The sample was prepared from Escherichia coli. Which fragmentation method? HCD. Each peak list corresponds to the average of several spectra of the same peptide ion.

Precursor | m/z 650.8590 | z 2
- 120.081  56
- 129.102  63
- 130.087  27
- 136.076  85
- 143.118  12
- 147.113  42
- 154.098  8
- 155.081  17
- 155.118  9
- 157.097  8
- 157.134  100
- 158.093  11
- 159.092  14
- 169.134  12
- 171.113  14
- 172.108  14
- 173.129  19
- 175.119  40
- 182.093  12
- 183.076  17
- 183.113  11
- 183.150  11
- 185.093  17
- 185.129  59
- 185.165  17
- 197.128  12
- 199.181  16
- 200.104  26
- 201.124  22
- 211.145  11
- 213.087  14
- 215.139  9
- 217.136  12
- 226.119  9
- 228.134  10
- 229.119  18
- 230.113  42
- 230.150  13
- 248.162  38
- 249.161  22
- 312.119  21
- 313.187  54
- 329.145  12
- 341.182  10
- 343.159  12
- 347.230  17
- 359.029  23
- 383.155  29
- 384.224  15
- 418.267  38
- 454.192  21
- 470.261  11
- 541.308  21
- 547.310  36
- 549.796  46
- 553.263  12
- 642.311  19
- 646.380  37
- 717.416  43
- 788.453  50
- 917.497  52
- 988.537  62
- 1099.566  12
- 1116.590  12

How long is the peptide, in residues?
Its length is 13 residues.

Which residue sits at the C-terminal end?
Lysine, i.e. K.

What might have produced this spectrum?
ALQAEAAVEAVTK
ID confidence: almost certain
Close rivals: n/a

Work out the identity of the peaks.
147.113 (y1 +K), 248.162 (y2 +T), 347.230 (y3 +V), 418.267 (y4 +A), 547.310 (y5 +E), 646.380 (y6 +V), 717.416 (y7 +A), 788.453 (y8 +A), 917.497 (y9 +E), 988.537 (y10 +A), 1116.590 (y11 +Q), 185.129 (b2 +AL), 313.187 (b3 +Q), 384.224 (b4 +A), 129.102 (y1-H2O), 130.087 (y1-NH3), 230.150 (y2-H2O), 1099.566 (y11-NH3), 549.796 (y11-H2O++), 157.134 (a2), 143.118 (internal AV-CO), 171.113 (internal AV), 172.108 (internal QA-CO), 173.129 (internal VT-CO), 183.113 (internal VT-H2O), 200.104 (internal QA), 201.124 (internal VT), 229.119 (internal VE), 329.145 (internal QAE), 343.159 (internal AEAA)

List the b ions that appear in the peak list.
b2, b3 and b4.